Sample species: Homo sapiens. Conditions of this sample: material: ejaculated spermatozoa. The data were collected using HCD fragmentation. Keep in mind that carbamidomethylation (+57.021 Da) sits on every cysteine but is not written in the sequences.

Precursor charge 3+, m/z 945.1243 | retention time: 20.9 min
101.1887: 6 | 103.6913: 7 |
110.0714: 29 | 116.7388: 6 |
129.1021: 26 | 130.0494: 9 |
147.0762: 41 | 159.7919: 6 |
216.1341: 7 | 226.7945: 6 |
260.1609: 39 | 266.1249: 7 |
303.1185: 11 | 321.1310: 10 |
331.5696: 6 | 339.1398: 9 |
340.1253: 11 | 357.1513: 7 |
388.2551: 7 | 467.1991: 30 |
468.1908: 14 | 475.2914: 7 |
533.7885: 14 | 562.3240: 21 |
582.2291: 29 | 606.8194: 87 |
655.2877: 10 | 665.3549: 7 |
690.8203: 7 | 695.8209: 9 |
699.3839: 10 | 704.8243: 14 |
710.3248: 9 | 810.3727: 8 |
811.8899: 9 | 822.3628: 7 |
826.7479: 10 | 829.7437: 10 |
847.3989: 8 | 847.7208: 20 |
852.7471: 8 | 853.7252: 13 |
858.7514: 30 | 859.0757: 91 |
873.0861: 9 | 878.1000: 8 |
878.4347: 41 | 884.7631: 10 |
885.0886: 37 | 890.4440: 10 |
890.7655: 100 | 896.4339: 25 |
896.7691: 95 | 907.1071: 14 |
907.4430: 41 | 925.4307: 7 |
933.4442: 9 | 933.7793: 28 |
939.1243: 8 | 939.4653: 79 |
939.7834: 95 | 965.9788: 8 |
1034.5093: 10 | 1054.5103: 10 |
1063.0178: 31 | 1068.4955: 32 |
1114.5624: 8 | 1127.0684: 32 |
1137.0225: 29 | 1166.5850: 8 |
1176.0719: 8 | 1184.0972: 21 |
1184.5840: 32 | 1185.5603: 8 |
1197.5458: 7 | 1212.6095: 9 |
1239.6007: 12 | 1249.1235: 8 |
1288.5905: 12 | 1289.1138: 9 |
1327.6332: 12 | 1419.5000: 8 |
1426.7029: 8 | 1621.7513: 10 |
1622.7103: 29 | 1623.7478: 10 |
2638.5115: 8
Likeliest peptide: NSHQNKGHYQNVVDVREEHSSKLQ
Assignment confidence: 90%
Calculated monoisotopic mass: 2832.3652 Da
Intensity explained: 35%
Cleavages seen: 16 of 23
Protein: Semenogelin-2 (SEMG2, Q02383)
Protein's organism: Homo sapiens
Neutral mass: 2832.351 Da
Annotated peaks: 606.8194 y10++, 939.4653 precursor-NH3+++, 907.4430 y23+++ isotope, 147.0762 y1, 260.1609 y2, 1127.0684 y19++, 1063.0178 y18++, 467.1991 b4, 110.0714 H immonium, 1184.0972 y20++, 562.3240 y5, 907.1071 y23+++, 1239.6007 y21-NH3++, 321.1310 b3-H2O, 1034.5093 y17++, 1621.7513 b14, 1054.5103 y18-NH3++, 699.3839 y6, 130.0494 y1-NH3, 695.8209 b12-NH3++, 339.1398 b3, 1212.6095 y10, 939.1243 precursor-H2O+++, 965.9788 y16++, 878.1000 y22+++, 1426.7029 y12, 475.2914 y4, 388.2551 y3